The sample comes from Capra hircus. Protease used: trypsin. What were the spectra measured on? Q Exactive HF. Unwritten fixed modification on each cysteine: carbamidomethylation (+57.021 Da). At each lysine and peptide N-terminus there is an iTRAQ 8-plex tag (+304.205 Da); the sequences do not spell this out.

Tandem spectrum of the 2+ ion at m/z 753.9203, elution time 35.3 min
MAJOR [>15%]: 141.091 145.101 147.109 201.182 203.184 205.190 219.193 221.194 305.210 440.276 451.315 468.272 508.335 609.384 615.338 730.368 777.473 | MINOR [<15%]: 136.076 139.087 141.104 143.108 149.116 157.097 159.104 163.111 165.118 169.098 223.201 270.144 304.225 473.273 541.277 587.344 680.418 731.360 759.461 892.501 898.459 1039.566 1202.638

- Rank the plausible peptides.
  YFDPATGK (99%)

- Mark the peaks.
  136.076 (Y immonium) | 169.098 (int. PA) | 270.144 (int. PAT) | 305.210 (whole tag) | 440.276 (a1) | 451.315 (y1) | 468.272 (b1) | 508.335 (y2) | 587.344 (a2) | 609.384 (y3) | 615.338 (b2) | 680.418 (y4) | 730.368 (b3) | 759.461 (y5-H2O) | 777.473 (y5) | 892.501 (y6) | 898.459 (b5) | 1039.566 (y7)

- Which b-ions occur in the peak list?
  b1, b2, b3 and b5.